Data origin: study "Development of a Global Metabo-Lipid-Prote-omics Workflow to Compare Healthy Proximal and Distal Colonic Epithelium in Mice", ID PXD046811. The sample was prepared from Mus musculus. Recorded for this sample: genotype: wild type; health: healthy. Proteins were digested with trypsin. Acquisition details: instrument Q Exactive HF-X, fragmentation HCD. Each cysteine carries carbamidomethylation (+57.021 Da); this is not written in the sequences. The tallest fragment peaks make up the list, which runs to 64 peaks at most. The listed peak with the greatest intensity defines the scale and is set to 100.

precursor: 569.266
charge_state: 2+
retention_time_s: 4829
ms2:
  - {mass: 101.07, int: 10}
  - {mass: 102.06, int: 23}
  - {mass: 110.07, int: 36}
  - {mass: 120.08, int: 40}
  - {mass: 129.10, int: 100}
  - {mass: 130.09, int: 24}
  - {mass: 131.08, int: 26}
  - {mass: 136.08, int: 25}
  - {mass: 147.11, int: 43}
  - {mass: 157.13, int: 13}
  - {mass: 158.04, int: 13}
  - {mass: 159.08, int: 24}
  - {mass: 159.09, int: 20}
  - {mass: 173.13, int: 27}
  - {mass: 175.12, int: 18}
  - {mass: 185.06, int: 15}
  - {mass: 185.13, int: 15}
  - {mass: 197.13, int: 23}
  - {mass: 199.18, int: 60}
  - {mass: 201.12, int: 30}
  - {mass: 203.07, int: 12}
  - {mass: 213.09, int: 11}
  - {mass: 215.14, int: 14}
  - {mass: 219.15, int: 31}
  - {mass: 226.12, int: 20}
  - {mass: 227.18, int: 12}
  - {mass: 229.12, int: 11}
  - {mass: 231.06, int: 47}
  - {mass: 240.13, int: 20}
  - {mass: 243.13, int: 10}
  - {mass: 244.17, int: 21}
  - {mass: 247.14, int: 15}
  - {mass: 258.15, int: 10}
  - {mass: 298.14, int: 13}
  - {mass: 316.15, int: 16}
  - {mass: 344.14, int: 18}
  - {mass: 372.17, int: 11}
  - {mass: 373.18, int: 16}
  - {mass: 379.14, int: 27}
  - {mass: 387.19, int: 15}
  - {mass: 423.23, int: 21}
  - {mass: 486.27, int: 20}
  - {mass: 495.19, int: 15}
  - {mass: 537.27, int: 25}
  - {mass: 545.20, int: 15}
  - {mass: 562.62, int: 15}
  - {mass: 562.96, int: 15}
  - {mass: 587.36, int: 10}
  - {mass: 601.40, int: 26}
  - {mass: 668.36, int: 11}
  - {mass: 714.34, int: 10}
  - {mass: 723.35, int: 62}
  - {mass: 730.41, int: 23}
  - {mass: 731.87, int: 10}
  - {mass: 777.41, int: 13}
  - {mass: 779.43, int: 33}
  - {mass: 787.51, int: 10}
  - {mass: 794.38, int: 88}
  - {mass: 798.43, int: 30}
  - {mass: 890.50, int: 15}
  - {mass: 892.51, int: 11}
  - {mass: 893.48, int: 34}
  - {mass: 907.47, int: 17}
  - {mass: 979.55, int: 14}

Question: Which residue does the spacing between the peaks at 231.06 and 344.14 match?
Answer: For a gap of 113.08, the match is leucine or isoleucine (L/I), with residue mass 113.08.

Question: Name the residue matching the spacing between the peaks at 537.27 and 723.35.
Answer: Delta = 186.08; match: tryptophan (W) (residue mass 186.08).

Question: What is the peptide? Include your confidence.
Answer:
1) N(deam)DIAWNFEK, 95%

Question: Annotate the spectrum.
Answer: 102.06 [imm E], 120.08 [imm F], 129.10 [y1-18], 130.09 [y1-17], 147.11 [y1], 159.09 [imm W], 203.07 [a2], 231.06 [b2], 258.15 [y2-18], 316.15 [a3], 344.14 [b3], 372.17 [internal-AWN], 423.23 [y3], 537.27 [y4], 723.35 [y5], 794.38 [y6], 907.47 [y7]

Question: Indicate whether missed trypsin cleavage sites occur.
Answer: Missed cleavages: none.

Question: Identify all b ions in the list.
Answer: b2 and b3.

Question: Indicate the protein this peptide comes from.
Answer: Glutathione peroxidase 1 (Gpx1, P11352), residues 156 to 164.